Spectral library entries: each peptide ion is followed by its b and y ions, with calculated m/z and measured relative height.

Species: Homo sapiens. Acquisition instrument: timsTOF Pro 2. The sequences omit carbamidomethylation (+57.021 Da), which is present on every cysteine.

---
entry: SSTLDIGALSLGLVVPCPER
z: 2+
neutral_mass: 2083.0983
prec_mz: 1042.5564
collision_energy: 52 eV
msms:
  389.203: 62  # b4
  401.214: 75  # y3
  504.230: 76  # b5
  561.245: 39  # y4
  617.314: 50  # b6
  658.298: 100  # y5
  674.336: 52  # b7
  745.373: 63  # b8
  757.366: 73  # y6
  856.435: 46  # y7
  858.457: 39  # b9
  945.489: 39  # b10
  969.519: 45  # y8
  1026.540: 88  # y9
  1115.594: 36  # b12
  1139.624: 31  # y10
  1226.656: 20  # y11
  1228.678: 24  # b13
  1339.740: 49  # y12
  1467.799: 44  # y14

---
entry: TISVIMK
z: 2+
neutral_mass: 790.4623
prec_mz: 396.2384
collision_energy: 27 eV
msms:
  278.153: 27  # y2
  302.171: 28  # b3
  391.237: 27  # y3
  490.306: 28  # y4
  577.338: 100  # y5
  690.422: 25  # y6

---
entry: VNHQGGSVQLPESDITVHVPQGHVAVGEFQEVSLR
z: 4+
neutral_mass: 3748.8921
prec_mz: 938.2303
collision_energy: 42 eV
msms:
  351.178: 33  # b3
  454.223: 70  # b9^2
  479.236: 69  # b4
  510.765: 90  # b10^2
  536.258: 50  # b5
  559.291: 93  # b11^2
  603.346: 30  # y5
  667.328: 48  # b13^2
  724.842: 82  # b14^2
  731.405: 39  # y6
  735.889: 53  # y13^2
  779.379: 72  # b8
  876.955: 87  # y16^2
  878.473: 64  # y7
  949.971: 58  # b18^2
  995.019: 53  # y18^2
  1007.516: 30  # y8
  1020.522: 91  # b10
  1044.553: 66  # y19^2
  1064.537: 41  # y9
  1095.077: 100  # y20^2
  1112.061: 37  # b21^2
  1140.572: 67  # b22^2
  1163.605: 36  # y10
  1234.643: 38  # y11
  1365.696: 58  # y25^2

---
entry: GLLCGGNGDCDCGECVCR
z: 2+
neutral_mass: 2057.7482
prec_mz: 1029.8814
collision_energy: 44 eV
msms:
  434.218: 100  # y3
  444.228: 64  # b4
  672.313: 27  # b7
  729.335: 73  # b8
  780.313: 40  # y6
  844.362: 49  # b9
  1055.370: 45  # y8
  1215.401: 55  # y9
  1330.428: 8  # y10
  1465.514: 8  # b14
  1558.514: 8  # y13
  1615.535: 29  # y14